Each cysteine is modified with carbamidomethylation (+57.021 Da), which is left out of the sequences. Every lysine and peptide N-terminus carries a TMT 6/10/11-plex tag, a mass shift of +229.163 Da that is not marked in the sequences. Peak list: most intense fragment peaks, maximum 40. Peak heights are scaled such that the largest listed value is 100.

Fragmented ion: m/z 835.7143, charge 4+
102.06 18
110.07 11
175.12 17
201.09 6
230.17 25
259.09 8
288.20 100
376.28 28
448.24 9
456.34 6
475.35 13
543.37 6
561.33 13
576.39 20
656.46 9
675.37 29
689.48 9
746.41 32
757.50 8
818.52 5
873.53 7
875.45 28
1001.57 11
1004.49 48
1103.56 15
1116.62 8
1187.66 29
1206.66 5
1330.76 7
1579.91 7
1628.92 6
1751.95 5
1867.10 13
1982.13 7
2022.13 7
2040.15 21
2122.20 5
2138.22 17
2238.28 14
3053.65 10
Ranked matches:
1. MSINAEEVVVGDLVEVKGGDRIPADLR: 90%
Cleavages seen: 12 of 26 | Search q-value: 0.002 | Source protein: Sodium/potassium-transporting ATPase subunit alpha-1 (ATP1A1, P05023) | Location: 178-204 | Species: Homo sapiens | Neutral mass: 3338.828 Da | Residues whose order the peaks leave open: M1-S2, V10-G11, L13-D25
Peaks accounted for: y1 (175.12), y2 (288.20), y15 (1867.10), y16 (1982.13), y18 (2138.22), b2 (448.24), b3 (561.33), b4 (675.37), b5 (746.41), b6 (875.45), b7 (1004.49), b8 (1103.56), y17-NH3 (2022.13), internal-AE (201.09), internal-EE (259.09), immonium E (102.06), cleaved tag (230.17)

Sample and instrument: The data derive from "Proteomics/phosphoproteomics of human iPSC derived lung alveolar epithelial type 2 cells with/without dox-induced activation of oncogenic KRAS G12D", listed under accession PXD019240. Species: Homo sapiens. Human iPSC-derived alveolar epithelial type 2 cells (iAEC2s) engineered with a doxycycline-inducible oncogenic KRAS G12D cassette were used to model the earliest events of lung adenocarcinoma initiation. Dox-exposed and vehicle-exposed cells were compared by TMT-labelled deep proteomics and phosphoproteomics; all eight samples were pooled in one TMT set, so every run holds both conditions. Sample details: strain: iPSC line with NKX2-1 GFP and SFTPC tdTomato reporters; material: iPSC-derived alveolar epithelial type 2 cells; genotype: doxycycline-inducible KRAS G12D in AAVS1; extract: whole proteome; tmt mix: doxycycline vs vehicle. Digest: trypsin. The instrument was Q Exactive HF-X. Where isotope peaks gave a fragment's charge, it was converted to its singly charged m/z.